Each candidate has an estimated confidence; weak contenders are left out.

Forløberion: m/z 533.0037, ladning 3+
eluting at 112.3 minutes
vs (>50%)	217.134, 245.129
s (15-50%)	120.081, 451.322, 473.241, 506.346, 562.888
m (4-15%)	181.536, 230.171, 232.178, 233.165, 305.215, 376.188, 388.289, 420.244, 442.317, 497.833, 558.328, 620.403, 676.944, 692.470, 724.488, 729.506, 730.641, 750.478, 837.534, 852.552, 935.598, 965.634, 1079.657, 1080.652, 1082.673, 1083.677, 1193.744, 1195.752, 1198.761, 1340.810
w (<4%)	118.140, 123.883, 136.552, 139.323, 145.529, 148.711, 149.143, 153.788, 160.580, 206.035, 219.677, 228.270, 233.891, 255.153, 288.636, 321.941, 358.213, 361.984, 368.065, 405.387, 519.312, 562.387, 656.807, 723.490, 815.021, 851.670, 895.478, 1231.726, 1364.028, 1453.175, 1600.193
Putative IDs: {"PFLDIQK[+304.2071]K[+304.2071]": "99%"}
Modifications: a TMTpro tag on K7 and a TMTpro tag on K8
Calculated mass: 1595.9896 Da
Precursor error: -0.2 ppm
Matched intensity: 59%
Backbone bonds with an ion: 7 of 7
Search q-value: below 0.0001
Source protein: NADH dehydrogenase [ubiquinone] iron-sulfur protein 5 (Ndufs5, Q99LY9)
Species: Mus musculus
Measured neutral mass: 1595.989 Da
Order not fixed by the main ion series: none
What each peak is:
217.134,a2
245.129,b2
506.346,y3(2+)
451.322,y1
473.241,b4
120.081,immonium F
562.888,y4(2+)
676.944,y6(2+)
305.215,intact tag
442.317,y2(2+)
620.403,y5(2+)
497.833,y3-17(2+)
376.188,internal FLD
750.478,y7(2+)
358.213,b3

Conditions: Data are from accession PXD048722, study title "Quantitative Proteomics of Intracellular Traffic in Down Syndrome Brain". The specimen is from Mus musculus. Cortex synaptic (Triton-insoluble) fraction; urea/thiourea extraction, barocycler trypsin digestion, TMTpro 16plex labelling, high-pH reversed-phase fractionation with concatenation; nanoLC C18 on Orbitrap Eclipse with FAIMS (CV -45/-60/-75), HCD MS2. Recorded for this sample: strain: Ts65Dn x B6C3F1 offspring; material: cerebral cortex synaptic fraction; extract: Triton-insoluble synaptic fraction. Proteolysis: trypsin.